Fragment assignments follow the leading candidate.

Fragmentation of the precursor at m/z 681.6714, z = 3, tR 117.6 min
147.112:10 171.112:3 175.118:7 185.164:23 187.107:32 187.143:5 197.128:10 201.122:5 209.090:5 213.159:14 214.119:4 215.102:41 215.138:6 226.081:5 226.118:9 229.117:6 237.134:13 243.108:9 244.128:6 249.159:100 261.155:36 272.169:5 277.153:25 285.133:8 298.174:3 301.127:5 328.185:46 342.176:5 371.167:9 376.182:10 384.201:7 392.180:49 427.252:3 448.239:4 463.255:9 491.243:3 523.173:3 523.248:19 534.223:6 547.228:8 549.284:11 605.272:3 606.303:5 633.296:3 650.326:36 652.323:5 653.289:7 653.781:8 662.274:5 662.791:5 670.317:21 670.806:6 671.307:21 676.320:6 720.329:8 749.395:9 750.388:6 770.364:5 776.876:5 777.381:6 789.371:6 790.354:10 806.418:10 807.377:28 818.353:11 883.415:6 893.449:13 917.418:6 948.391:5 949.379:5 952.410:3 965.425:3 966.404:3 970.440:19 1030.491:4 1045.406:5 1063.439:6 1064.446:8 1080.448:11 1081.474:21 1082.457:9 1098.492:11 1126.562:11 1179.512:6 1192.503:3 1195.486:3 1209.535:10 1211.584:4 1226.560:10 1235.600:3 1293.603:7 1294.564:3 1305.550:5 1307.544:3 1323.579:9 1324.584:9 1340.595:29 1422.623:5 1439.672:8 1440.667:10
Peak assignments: 147.112 y(1); 261.155 y(2); 376.182 y(3); 523.248 y(4); 670.317 y(5); 807.377 y(6); 970.440 y(7); 1098.492 y(8); 1226.560 y(9); 1340.595 y(10); 670.806 y(10) 2+; 1439.672 y(11); 720.329 y(11) 2+; 776.876 y(12) 2+; 277.153 b(2); 392.180 b(3); 491.243 b(4); 244.128 y(2)-NH3; 653.289 y(5)-NH3; 789.371 y(6)-H2O; 790.354 y(6)-NH3; 1081.474 y(8)-NH3; 1209.535 y(9)-NH3; 605.272 y(9)-NH3 2+; 1323.579 y(10)-NH3; 1422.623 y(11)-NH3; 883.415 b(14)-NH3 2+; 249.159 a(2); 463.255 a(4); 185.164 VL-CO internal; 187.107 DV-CO internal; 201.122 LD-CO internal; 213.159 VL internal; 214.119 VN internal; 215.102 DV internal; 229.117 LD internal; 243.108 NQ internal; 285.133 HF internal; 301.127 YH internal; 328.185 LDV internal; 342.176 VNQ internal; 371.167 NQQ internal; 427.252 DVLV internal; 547.228 HFFD internal; 777.381 y(12) 2+ M+1; 1324.584 y(10)-NH3 M+1; 1440.667 y(11) M+1
Interpretation: YLDVLVNQQYHFFDNK
Posterior probability: 99%
Modified residues: none | Chemical formula: C96H135N23O27 | Error: +1.3 ppm | Matched intensity: 67% | Backbone bonds with an ion: 14 of 15 | Protein: Uncharacterized protein (MEDL_47722, A0A8S3TN38) | Residues: 675-690 | Taxon: Mytilus edulis | Residues whose order the peaks leave open: Y1-L2
Likely also present: LTTPTYGDLNHLVSATM(ox)SGVTTC(cam)LR, charge 4, m/z 681.84; its peaks: 175.118 y(1); 215.138 b(2); 650.326 y(5); 749.395 y(6); 806.418 y(7); 893.449 y(8)

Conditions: Species of origin: Mytilus edulis. Sample details: material: digestive gland mitochondria; extract: phosphoprotein enrichment; treatment: normoxic control. The protein sample was treated with trypsin for digestion. The data come from Q Exactive.